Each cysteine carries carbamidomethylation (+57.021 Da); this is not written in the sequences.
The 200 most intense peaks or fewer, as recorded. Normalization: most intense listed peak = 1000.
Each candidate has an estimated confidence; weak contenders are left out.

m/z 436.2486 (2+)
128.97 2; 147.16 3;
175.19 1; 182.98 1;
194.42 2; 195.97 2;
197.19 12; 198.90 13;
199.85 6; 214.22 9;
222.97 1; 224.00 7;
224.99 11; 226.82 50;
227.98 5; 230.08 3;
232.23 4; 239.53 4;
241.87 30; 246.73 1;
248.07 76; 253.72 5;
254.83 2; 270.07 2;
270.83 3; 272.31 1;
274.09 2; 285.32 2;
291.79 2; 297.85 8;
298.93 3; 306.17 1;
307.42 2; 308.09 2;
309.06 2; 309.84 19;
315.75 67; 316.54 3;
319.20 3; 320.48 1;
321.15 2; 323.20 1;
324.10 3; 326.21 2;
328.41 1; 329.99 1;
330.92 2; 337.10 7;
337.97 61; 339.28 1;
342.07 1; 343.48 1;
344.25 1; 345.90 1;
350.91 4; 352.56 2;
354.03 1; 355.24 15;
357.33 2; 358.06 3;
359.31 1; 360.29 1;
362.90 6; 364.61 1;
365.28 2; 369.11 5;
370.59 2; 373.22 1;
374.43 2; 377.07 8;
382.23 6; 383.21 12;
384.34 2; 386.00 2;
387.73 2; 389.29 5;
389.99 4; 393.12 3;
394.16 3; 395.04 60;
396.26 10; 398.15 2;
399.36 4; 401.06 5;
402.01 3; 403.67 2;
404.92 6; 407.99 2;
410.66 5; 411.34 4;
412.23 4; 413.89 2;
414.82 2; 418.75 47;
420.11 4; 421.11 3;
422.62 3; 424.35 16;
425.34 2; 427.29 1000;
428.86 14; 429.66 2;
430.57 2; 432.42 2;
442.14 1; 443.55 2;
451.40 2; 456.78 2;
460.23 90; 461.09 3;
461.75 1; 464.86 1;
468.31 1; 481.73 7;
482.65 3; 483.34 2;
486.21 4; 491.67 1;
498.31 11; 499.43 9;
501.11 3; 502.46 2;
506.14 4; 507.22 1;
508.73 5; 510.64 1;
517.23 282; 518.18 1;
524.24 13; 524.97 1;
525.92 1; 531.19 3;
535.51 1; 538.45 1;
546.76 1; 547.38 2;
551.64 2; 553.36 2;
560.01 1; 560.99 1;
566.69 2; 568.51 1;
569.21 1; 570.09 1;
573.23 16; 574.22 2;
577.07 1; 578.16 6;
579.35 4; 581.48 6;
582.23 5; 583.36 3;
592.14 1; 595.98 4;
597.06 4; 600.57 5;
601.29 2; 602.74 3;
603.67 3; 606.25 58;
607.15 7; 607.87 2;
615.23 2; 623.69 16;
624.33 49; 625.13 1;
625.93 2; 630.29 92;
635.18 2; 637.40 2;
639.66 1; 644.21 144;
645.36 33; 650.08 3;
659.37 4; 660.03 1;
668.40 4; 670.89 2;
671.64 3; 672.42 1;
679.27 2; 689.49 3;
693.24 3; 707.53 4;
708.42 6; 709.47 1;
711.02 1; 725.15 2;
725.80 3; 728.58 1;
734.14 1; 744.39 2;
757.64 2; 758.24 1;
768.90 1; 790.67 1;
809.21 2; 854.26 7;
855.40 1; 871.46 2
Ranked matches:
- QLLGPDTK: 0.99
Molecular formula: C38H66N10O13 | Intensity explained: 62% | Backbone bonds with an ion: 4 of 7 | Source protein: ATP-dependent zinc metalloprotease FtsH (ftsH, B2UMY1) | Organism: Akkermansia muciniphila | Observed mass: 870.483 Da | Order not fixed by the main ion series: Q1-L2, P5-D6, T7-K8
Matched peaks: 427.29 [p-H2O++], 517.23 [y5], 630.29 [y6], 460.23 [y4], 248.07 [y2], 315.75 [y6++], 606.25 [b6-H2O], 624.33 [b6], 607.15 [b6-H2O iso1], 461.09 [y4 iso1], 625.13 [b6 iso1], 518.18 [y5 iso1]

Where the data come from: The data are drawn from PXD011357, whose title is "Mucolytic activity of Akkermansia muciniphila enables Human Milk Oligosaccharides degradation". Sample from Akkermansia muciniphila ATCC BAA-835. Experimental condition: strain: Muc T (ATCC BAA-835); material: cells; genotype: wild type; medium: basal medium with 0.5% purified mucin; time: 15 h. The peptides result from digestion with trypsin. The spectra come from LTQ Orbitrap, and fragmentation was by CID. Fragments were measured at unit resolution, so match them within 0.5 m/z.